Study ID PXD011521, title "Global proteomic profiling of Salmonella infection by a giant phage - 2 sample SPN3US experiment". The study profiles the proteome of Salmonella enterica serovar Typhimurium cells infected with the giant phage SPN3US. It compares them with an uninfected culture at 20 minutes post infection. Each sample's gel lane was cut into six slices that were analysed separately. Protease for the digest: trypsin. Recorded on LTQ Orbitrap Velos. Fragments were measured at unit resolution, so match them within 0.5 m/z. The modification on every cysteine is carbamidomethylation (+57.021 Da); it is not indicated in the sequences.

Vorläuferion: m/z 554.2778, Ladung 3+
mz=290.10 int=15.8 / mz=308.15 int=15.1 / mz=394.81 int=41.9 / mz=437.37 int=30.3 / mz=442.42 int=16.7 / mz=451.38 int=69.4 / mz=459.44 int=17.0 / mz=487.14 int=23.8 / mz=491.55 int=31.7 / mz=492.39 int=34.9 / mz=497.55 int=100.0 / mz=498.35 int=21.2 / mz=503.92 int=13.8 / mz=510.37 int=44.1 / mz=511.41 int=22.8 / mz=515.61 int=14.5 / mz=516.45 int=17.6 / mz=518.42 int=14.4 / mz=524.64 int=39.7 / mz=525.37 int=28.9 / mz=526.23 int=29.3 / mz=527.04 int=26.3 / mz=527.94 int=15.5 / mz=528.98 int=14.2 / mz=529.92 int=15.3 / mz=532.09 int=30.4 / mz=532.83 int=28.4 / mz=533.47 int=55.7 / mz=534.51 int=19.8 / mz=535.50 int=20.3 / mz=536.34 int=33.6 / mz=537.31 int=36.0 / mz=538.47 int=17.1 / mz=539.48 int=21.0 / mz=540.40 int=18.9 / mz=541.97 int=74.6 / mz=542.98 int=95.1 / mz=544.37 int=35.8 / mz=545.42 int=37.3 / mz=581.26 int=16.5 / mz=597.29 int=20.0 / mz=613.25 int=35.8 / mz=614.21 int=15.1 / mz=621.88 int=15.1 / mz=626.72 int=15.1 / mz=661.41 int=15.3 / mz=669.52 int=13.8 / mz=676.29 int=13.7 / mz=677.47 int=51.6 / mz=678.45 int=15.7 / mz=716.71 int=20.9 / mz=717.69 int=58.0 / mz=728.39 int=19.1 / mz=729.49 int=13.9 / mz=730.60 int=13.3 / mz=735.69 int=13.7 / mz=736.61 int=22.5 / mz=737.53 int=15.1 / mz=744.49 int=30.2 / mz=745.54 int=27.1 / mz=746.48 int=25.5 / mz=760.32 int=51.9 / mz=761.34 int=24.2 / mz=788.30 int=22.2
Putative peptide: GIHTLEHLFAGFM[Dioxidation]R, probability 0.80
Explained peaks: y4 = 541.97, y5 +A = 613.25, y6 +F = 760.32, y7^2 +L = 437.37, y10^2 +LEH = 626.72, y11^2 +T = 677.47, b3 +GIH = 308.15, b7 = 788.30, b7^2 = 394.81, b8^2 +L = 451.38, b9^2 +F = 524.64, b3-18 = 290.10, y5+i = 614.21, y6+i = 761.34